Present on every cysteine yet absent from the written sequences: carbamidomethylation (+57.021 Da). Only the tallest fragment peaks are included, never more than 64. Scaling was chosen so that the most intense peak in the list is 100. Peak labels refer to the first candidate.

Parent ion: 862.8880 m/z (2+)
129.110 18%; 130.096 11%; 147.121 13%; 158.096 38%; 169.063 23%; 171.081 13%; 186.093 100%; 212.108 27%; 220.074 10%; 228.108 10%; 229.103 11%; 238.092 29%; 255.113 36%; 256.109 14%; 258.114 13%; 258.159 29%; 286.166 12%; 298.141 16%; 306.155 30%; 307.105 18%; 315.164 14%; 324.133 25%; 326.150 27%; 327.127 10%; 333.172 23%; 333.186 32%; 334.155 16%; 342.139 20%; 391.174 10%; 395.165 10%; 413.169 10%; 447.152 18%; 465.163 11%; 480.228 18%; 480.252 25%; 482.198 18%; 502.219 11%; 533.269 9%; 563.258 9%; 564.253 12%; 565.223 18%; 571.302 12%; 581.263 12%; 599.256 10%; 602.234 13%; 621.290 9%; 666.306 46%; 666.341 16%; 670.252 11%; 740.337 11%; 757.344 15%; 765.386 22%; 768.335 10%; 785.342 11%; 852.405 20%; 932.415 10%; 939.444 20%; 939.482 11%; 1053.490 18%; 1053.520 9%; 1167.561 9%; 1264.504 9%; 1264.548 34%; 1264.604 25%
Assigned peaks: y3 333.17, y4 480.25, y5 666.34, y6 765.39, y7 852.41, y8 939.44, y9 1053.49, y10 1167.56, y11 1264.60, b2 186.09, y3-H2O 315.16, b2-NH3 169.06, b3-H2O 255.11, b4-H2O 342.14, b8-H2O 768.34, a2 158.10, internal PNN 326.15, internal WFG 391.17
First choice: NASSTPNNSSVWFGEK
Confidence: almost certain
Modified residues: none | Calculated monoisotopic mass: 1723.7802 Da | Explained intensity: 39% | Backbone bonds with an ion: 10 of 15 | Measured neutral mass: 1723.761 Da

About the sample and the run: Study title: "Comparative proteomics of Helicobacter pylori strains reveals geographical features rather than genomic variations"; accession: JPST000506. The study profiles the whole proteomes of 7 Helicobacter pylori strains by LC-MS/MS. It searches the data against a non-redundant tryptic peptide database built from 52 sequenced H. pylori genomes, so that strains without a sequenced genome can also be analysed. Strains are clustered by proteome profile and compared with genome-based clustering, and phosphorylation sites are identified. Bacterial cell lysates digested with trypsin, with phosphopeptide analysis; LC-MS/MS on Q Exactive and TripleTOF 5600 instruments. The sample: organism: Helicobacter pylori. The enzyme used for digestion was trypsin.